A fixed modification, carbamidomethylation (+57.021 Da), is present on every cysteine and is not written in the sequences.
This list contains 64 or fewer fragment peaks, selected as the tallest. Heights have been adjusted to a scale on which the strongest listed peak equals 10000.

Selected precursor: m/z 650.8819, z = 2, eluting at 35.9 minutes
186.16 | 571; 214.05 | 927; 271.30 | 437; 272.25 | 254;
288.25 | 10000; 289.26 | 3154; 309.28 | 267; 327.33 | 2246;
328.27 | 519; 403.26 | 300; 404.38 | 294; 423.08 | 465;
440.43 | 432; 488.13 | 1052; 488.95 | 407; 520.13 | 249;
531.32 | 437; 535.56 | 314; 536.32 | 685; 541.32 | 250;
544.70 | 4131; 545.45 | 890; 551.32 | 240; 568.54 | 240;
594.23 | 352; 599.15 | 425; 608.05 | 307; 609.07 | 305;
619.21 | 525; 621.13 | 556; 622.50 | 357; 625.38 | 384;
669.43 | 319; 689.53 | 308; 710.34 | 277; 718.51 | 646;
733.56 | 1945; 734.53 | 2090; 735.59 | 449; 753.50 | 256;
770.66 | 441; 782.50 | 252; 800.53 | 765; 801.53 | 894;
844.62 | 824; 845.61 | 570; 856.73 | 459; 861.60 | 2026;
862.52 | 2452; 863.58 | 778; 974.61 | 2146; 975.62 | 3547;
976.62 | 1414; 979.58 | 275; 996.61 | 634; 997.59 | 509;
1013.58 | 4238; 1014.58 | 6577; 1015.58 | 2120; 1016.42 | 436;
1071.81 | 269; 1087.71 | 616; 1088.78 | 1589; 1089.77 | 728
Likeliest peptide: NVILQTTKDLR, probability 0.99
Intensity explained: 49%
Order not shown by the fragments: N1-V2, L10-R11
Matched peaks: y2+ +LR at 288.25, y3+ +D at 403.26, y4+ +K at 531.32, y6+ +TT at 733.56, y7+ +Q at 861.60, y8+ +L at 974.61, y8++ at 488.13, y9+ +I at 1087.71, y9++ at 544.70, b2+ +NV at 214.05, b3+ +I at 327.33, b4+ +L at 440.43, b5+ +Q at 568.54, b6+ +T at 669.43, b7+ +T at 770.66, b9+ +KD at 1013.58, y2-NH3+ at 271.30, y7-NH3+ at 844.62, b3-H2O+ at 309.28, b5-NH3+ at 551.32, b7-NH3+ at 753.50, b9-NH3+ at 996.61, a2+ at 186.16, y7-NH3+ M+1 at 845.61, b9-NH3+ M+1 at 997.59

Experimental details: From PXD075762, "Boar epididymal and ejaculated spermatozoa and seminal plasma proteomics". Species: Sus scrofa domesticus. The study characterises the proteomes of boar epididymal spermatozoa, ejaculated spermatozoa and seminal plasma to identify seminal plasma proteins bound to ejaculated sperm. Pooled samples from several boars were separated by SDS-PAGE into 20 gel bands each, and each band was analysed by nanoLC-MS/MS, in technical triplicate for the sperm samples. Sample details: strain: Pietrain; material: ejaculated spermatozoa; health: mature fertile; fraction: gel band 3; extract: SDS extraction, SDS-PAGE in-gel tryptic digest. The proteins underwent trypsin digestion. The fragmentation method was CID, and the measurements were made on LTQ Orbitrap Velos. Fragments were measured at unit resolution, so match them within 0.5 m/z.